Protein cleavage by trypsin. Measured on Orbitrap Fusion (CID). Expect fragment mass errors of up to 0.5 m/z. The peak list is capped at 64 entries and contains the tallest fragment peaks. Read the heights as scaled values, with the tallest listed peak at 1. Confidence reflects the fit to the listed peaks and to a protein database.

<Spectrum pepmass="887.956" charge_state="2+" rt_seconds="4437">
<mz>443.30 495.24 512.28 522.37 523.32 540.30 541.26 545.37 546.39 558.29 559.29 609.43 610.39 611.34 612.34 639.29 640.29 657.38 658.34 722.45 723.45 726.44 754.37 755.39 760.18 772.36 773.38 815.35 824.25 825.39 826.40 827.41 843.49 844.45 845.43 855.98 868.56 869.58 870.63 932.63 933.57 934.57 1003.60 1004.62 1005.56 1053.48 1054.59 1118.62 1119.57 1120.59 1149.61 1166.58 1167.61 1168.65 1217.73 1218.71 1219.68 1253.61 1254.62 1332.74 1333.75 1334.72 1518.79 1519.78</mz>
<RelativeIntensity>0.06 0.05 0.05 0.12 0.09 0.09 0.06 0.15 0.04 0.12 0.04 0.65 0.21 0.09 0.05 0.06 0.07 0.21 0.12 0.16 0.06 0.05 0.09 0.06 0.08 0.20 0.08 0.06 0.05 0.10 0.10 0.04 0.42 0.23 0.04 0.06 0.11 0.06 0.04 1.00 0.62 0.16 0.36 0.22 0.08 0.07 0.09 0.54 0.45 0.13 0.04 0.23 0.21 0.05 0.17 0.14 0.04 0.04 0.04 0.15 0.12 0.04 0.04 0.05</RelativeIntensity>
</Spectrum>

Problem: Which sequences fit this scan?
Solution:
1. AGQWDVDAPLISSLM[+15.9949]R (0.99)

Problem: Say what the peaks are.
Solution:
y8 932.63
y5 609.43
y8 iso1 933.57
y10 1118.62
y10 iso1 1119.57
b8 843.49
y9 1003.60
b11 1166.58
b8 iso1 844.45
y9 iso1 1004.62
b6 657.38
y5 iso1 610.39
b11 iso1 1167.61
b7 772.36
y11 1217.73
y6 722.45
y12 1332.74
y11 iso1 1218.71
y12 iso1 1333.75
b5 558.29
b6 iso1 658.34
y4 522.37
b8-H2O 825.39
b7-H2O 754.37
b5-H2O 540.30
y13^2+ 760.18
b7 iso1 773.38
b6-NH3 640.29
b10 1053.48
b4 443.30
b6-H2O 639.29
y6 iso1 723.45
y13 iso1 1519.78
b11-NH3 1149.61
b12 1253.61
y13 1518.79
b5 iso1 559.29

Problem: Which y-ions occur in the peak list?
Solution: y4, y5, y6, y8, y9, y10, y11, y12 and y13.

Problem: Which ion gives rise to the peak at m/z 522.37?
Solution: What appears at m/z 522.37 is y4, namely the last 4 residues (SLMR), charge 1+.

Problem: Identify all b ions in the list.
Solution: b4, b5, b6, b7, b8, b10, b11 and b12.

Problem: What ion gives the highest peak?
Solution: The m/z 932.63 peak is y8, meaning the last 8 residues (PLISSLMR), charge 1+.